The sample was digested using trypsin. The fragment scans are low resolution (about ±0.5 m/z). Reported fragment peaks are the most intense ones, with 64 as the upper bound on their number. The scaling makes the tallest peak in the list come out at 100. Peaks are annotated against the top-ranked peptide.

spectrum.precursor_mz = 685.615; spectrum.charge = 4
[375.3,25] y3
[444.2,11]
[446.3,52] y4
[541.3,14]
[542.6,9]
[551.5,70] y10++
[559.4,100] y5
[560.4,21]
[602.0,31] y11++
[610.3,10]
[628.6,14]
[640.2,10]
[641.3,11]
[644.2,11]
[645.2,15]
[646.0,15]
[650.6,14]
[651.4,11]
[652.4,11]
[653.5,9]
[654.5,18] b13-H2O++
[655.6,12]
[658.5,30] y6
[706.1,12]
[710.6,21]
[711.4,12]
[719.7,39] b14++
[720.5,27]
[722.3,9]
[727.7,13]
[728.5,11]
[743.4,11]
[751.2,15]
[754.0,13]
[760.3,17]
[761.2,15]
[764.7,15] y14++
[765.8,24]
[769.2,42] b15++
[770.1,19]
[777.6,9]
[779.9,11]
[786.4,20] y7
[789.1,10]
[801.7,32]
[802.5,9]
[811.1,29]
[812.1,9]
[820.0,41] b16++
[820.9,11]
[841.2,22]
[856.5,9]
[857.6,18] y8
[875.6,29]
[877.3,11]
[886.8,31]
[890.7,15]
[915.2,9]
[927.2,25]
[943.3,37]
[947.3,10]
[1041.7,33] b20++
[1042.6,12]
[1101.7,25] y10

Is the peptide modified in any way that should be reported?
Modifications to report: none.

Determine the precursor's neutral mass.
It comes to 2738.431 Da, via (m/z − 1.00728) × 4.

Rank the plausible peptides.
NSSIASDIHGDDLIVTPFAQVLASLR
Reliability: confident
Alternative assignments: none found

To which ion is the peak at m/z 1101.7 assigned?
Identity of m/z 1101.7: y10 - the last 10 residues (PFAQVLASLR), charge 1+.

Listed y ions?
y3, y4, y5, y6, y7, y8, y10, y11 and y14.

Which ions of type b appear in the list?
b14, b15, b16 and b20.

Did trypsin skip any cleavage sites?
The peptide contains none.